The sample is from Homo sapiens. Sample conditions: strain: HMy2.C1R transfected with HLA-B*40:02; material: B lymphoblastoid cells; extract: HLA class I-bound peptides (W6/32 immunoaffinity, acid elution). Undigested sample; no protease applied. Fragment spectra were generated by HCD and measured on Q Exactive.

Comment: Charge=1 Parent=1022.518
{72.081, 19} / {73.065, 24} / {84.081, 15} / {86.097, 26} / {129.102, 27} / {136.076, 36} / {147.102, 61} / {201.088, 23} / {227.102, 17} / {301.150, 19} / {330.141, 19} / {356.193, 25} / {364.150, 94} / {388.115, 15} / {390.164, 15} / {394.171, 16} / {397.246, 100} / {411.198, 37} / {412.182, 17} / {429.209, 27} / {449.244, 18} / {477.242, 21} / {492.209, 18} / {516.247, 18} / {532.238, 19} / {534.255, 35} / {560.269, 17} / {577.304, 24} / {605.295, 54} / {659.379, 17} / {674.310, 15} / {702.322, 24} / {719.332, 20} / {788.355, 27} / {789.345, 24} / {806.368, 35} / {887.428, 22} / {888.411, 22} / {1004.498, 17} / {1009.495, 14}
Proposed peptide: AEYLGANSVV
Probability correct: 0.99
Runners-up: nothing close
Calculated mass: 1021.5080 Da
Intensity explained: 54%
Bonds covered: 7 of 9
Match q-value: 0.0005
Protein match: Amidophosphoribosyltransferase (PPAT, Q06203)
Location: 449-458
Taxon: Homo sapiens
Stretches of unproven order: A1-E2
Fragment matches: 72.081 (V immonium); 86.097 (L/I immonium); 136.076 (Y immonium); 201.088 (b2+); 301.150 (NSV internal); 330.141 (GANS internal); 356.193 (LGAN internal); 364.150 (b3+); 449.244 (a4+); 477.242 (b4+); 516.247 (b5-H2O+); 534.255 (b5+); 605.295 (b6+); 659.379 (y7+); 719.332 (b7+); 788.355 (b8-H2O+); 789.345 (b8-NH3+); 806.368 (b8+); 887.428 (b9-H2O+); 888.411 (b9-NH3+); 1004.498 (parent-H2O+)